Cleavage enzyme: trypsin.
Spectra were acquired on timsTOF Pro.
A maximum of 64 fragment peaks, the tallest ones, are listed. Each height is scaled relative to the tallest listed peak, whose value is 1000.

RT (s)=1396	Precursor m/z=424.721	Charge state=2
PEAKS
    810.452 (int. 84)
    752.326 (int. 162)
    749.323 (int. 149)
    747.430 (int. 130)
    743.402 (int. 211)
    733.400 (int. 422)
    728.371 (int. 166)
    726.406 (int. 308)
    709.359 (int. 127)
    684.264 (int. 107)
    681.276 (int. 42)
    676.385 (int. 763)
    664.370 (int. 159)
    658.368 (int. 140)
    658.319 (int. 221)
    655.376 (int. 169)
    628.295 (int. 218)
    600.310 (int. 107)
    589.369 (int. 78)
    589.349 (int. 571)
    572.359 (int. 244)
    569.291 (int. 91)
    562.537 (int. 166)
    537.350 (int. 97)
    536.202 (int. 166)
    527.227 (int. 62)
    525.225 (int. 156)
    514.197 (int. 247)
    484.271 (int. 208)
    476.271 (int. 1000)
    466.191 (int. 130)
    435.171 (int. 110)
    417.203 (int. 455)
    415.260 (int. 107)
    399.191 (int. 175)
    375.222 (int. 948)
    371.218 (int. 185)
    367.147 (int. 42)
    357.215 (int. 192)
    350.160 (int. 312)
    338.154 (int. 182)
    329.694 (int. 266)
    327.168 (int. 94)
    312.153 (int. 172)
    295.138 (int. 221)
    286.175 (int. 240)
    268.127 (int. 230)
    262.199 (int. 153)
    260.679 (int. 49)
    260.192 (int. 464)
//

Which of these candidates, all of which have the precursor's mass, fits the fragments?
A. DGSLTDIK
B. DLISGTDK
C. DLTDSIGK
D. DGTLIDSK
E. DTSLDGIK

DGSLTDIK, candidate A.

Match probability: 0.99
Ion assignments: 260.19 is y2 +IK, 375.22 is y3 +D, 476.27 is y4 +T, 589.35 is y5 +L, 676.39 is y6 +S, 733.40 is y7 +G, 357.22 is y3-H2O, 286.18 is y5-H2O^2+, 658.37 is y6-H2O, 329.69 is y6-H2O^2+